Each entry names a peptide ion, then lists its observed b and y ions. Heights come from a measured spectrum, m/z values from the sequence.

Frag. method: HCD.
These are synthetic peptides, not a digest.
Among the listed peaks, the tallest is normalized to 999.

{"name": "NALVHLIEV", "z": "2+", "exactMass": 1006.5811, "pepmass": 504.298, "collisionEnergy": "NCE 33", "x": [118.086, 186.087, 247.129, 268.153, 299.171, 324.695, 360.213, 398.240, 473.297, 535.299, 610.356, 648.383, 709.424, 761.467, 822.508, 890.509, 893.545], "I": [880, 745, 186, 51, 542, 68, 51, 169, 51, 745, 305, 999, 169, 322, 152, 203, 68], "label": ["y1", "b2", "y2", "b5^2+", "b3", "b6^2+", "y3", "b4", "y4", "b5", "y5", "b6", "y6", "b7", "y7", "b8", "y8"]}

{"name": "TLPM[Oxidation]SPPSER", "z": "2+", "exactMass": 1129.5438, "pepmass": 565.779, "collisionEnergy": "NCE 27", "x": [215.139, 458.713, 585.299, 672.331, 819.367, 916.419], "I": [30, 999, 40, 70, 10, 80], "label": ["b2", "y8^2+", "y5", "y6", "y7", "y8"]}

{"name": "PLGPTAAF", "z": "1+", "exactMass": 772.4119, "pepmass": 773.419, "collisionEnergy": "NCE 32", "x": [211.144, 237.123, 268.166, 466.266, 506.261, 537.303, 563.282, 608.340], "I": [337, 256, 569, 767, 790, 964, 999, 999], "label": ["b2", "y2", "b3", "b5", "y5", "b6", "y6", "b7"]}

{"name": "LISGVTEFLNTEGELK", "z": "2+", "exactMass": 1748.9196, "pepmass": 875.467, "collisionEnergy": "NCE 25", "x": [147.113, 227.175, 260.197, 314.207, 371.229, 389.239, 446.261, 470.297, 571.345, 575.304, 640.822, 676.351, 690.356, 700.388, 718.867, 762.383, 790.394, 818.925, 847.456, 903.478, 960.540, 1050.547, 1074.583, 1175.631, 1179.589, 1280.637, 1304.673, 1379.705, 1436.727, 1490.737, 1523.759, 1603.821], "I": [70, 370, 120, 140, 140, 30, 160, 300, 100, 80, 70, 130, 20, 100, 20, 300, 420, 50, 110, 360, 60, 480, 20, 10, 350, 999, 10, 80, 160, 20, 509, 10], "label": ["y1", "b2", "y2", "b3", "b4", "y3", "y4", "b5", "b6", "y5", "y11^2+", "y6", "y12^2+", "b7", "y13^2+", "y14^2+", "y7", "y15^2+", "b8", "y8", "b9", "y9", "b10", "b11", "y10", "y11", "b12", "y12", "y13", "b14", "y14", "b15"]}

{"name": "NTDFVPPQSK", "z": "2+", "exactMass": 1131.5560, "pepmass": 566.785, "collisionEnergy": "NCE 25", "x": [147.113, 216.098, 234.145, 331.125, 459.256, 478.193, 556.309, 577.262, 655.377, 802.446, 899.426, 917.473], "I": [20, 240, 20, 110, 40, 160, 999, 120, 180, 140, 10, 300], "label": ["y1", "b2", "y2", "b3", "y4", "b4", "y5", "b5", "y6", "y7", "b8", "y8"]}

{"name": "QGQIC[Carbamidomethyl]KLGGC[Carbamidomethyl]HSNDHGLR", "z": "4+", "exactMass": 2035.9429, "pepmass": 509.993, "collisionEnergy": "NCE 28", "x": [175.119, 186.087, 241.645, 312.486, 314.146, 345.224, 399.696, 403.844, 427.230, 441.539, 468.226, 482.283, 484.237, 537.581, 548.241, 575.275, 576.752, 605.263, 617.962, 636.969, 661.805, 711.353, 715.356, 725.852, 798.385, 805.867, 862.409], "I": [132, 151, 38, 19, 57, 170, 170, 170, 38, 226, 245, 264, 189, 999, 38, 490, 189, 905, 132, 358, 565, 94, 113, 170, 170, 151, 38], "label": ["y1", "b2", "y4^2+", "y8^3+", "b3", "y3", "y7^2+", "y11^3+", "b4", "y12^3+", "y8^2+", "y4", "y13^3+", "y14^3+", "y9^2+", "y15^3+", "y10^2+", "y11^2+", "y16^3+", "y17^3+", "y12^2+", "y6", "b6", "y13^2+", "y7", "y14^2+", "y15^2+"]}

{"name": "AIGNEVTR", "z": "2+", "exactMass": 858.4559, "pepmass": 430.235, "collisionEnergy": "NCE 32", "x": [175.119, 185.128, 242.150, 276.167, 375.235, 504.278, 618.321, 675.342, 788.426], "I": [130, 80, 10, 50, 80, 60, 80, 999, 20], "label": ["y1", "b2", "b3", "y2", "y3", "y4", "y5", "y6", "y7"]}

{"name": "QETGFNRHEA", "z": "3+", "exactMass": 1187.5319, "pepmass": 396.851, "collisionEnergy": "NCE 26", "x": [219.098, 258.108, 313.654, 356.156, 387.188, 415.699, 466.223, 512.258, 530.744, 550.249, 626.300, 773.369, 830.390, 931.438], "I": [40, 20, 90, 50, 180, 989, 999, 40, 150, 140, 160, 70, 70, 20], "label": ["y2", "b2", "y5^2+", "y3", "y6^2+", "y7^2+", "y8^2+", "y4", "y9^2+", "b9^2+", "y5", "y6", "y7", "y8"]}